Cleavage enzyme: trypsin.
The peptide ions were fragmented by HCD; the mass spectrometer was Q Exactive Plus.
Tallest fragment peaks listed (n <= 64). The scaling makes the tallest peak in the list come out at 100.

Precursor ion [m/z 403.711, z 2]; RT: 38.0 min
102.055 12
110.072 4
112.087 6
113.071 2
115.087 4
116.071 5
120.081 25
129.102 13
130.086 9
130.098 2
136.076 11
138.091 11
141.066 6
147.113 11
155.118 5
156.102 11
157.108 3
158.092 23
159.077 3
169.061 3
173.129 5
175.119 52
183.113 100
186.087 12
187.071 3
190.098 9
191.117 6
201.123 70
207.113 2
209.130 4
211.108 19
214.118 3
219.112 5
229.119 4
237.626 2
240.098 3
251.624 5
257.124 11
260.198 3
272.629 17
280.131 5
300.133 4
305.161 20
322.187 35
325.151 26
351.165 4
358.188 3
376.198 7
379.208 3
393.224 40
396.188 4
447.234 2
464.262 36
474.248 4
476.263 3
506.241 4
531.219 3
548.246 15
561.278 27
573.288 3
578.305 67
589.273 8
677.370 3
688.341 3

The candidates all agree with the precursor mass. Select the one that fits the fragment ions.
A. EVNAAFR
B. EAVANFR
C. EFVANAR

Candidate A.

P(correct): 99%
Labelled peaks:
102.055	a1
112.087	immonium R-NH3
120.081	immonium F
157.108	y1-H2O
158.092	y1-NH3
175.119	y1
186.087	internal NA
191.117	internal AF-CO
201.123	a2
211.108	b2-H2O
214.118	internal VN
219.112	internal AF
229.119	b2
257.124	internal NAA
305.161	y2-NH3
322.187	y2
325.151	b3-H2O
376.198	y3-NH3
393.224	y3
396.188	b4-H2O
447.234	y4-NH3
464.262	y4
561.278	y5-NH3
578.305	y5
677.370	y6